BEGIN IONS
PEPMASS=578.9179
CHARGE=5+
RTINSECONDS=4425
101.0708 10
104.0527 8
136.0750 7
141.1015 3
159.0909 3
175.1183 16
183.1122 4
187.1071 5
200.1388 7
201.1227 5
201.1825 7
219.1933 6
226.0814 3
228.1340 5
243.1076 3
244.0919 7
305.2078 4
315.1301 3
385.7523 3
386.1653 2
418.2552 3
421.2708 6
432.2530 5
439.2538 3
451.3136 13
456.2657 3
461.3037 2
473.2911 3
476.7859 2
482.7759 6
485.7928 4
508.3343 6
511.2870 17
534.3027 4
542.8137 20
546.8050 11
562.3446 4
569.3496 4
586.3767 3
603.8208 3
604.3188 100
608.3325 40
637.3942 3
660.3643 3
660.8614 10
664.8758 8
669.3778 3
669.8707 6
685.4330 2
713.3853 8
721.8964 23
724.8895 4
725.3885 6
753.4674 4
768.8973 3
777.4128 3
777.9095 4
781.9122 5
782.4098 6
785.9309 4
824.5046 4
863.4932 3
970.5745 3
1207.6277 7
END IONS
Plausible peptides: {"[+304.2054]-RTPGFTGADLQNLMNEAAILAARR": "99%"}
Mods: an iTRAQ 8-plex tag on the N-terminus | Calculated mass: 2889.5550 Da | Error: -0.6 ppm | Explained intensity: 80% | Bond coverage: 16 of 23 | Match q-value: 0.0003 | Residues whose order the peaks leave open: R1-F5, A18-I19, A21-R23
Assigned peaks: {"Q immonium": 101.0708, "M immonium": 104.0527, "y1": 175.1183, "int NL-CO": 200.1388, "int NE-H2O": 226.0814, "int NL": 228.1340, "int QN": 243.1076, "int NE": 244.0919, "int NEA": 315.1301, "y7++": 385.7523, "int NEAA": 386.1653, "y8++": 421.2708, "b5++": 432.2530, "y4-NH3": 456.2657, "y4": 473.2911, "y9-H2O++": 476.7859, "b6++": 482.7759, "y9++": 485.7928, "b7++": 511.2870, "y10-NH3++": 534.3027, "y10++": 542.8137, "b8++": 546.8050, "y5-NH3": 569.3496, "y5": 586.3767, "b9++": 604.3188, "y11++": 608.3325, "b10++": 660.8614, "y12++": 664.8758, "y13-NH3++": 713.3853, "y13++": 721.8964, "b11++": 724.8895, "b11++ M+1": 725.3885, "y7-NH3": 753.4674, "y14-NH3++": 777.4128, "y14-NH3++ M+1": 777.9095, "b12++": 781.9122, "b12++ M+1": 782.4098, "y14++": 785.9309, "y8-NH3": 824.5046, "b5": 863.4932, "y9": 970.5745, "b9": 1207.6277}

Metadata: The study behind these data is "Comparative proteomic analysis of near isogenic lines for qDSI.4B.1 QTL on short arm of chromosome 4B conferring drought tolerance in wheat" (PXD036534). The analysed material came from Triticum aestivum. Flag leaf protein extracted in SDS buffer, chloroform/methanol precipitated, trypsin digested, reduced/alkylated (TCEP/MMTS), iTRAQ 8-plex labelled and pooled; high-pH C18 fractionation into 12 fractions; nanoLC C18 on Q Exactive HF, data-dependent MS/MS. Sample details: strain: near-isogenic line pair qDSI.4B.1-8; material: flag leaf; time: 7 days after anthesis; fraction: 8. The digest was prepared with trypsin. Instrument = Q Exactive HF.